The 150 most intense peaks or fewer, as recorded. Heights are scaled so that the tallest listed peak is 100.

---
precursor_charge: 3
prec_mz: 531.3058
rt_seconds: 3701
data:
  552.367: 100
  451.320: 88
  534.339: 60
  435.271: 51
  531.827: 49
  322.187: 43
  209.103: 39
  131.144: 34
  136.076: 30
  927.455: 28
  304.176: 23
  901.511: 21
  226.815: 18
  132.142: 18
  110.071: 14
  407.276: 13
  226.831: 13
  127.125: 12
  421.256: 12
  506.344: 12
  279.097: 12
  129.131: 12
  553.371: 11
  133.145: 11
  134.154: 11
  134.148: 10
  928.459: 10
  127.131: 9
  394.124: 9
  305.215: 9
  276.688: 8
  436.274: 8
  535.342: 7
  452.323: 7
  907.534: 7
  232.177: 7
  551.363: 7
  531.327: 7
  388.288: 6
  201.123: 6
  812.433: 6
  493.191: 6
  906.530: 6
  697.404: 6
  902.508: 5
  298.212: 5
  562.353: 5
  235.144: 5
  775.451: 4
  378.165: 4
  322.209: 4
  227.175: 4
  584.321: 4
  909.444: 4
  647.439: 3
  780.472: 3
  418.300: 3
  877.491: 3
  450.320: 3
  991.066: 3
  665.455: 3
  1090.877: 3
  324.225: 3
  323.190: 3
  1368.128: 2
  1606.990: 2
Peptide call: HALIVYDDLTK(+304.21)
Match probability: 99%
Modifications: a TMTpro tag on K11 | Monoisotopic mass: 1590.8942 Da | Error: +0.9 ppm | Share of listed intensity explained: 79% | Bonds covered: 9 of 10 | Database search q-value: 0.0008 | Source protein: ATP synthase subunit alpha (atpA, Q6MGM5) | Protein positions: 257-267 | Observed mass: 1590.896 Da | Order not shown by the fragments: H1-A2
Fragment annotation: imm(H) 110.071, tag reporter 127.125, tag reporter 127.131, tag reporter 129.131, tag reporter 131.144, tag reporter 132.142, tag reporter 133.145, tag reporter 134.148, tag reporter 134.154, imm(Y) 136.076, b2 209.103, int LI 227.175, y2 2+ 276.688, int YD 279.097, int ALI 298.212, b3-H2O 304.176, whole tag 305.215, b3 322.187, b3 13C 323.190, y3-H2O 2+ 324.225, int VYD 378.165, int YDD 394.124, a4 407.276, b4 435.271, b4 13C 436.274, y1 451.320, y1 13C 452.323, int VYDD 493.191, a5 506.344, b5 534.339, b5 13C 535.342, y2 552.367, y2 13C 553.371, y3-H2O 647.439, y3 665.455, b6 697.404, y4 780.472, b7 812.433, y5-H2O 877.491, b8-H2O 909.444, b8 927.455, b8 13C 928.459

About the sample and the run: The proteins were cleaved with trypsin. The instrument used was Orbitrap Fusion Lumos.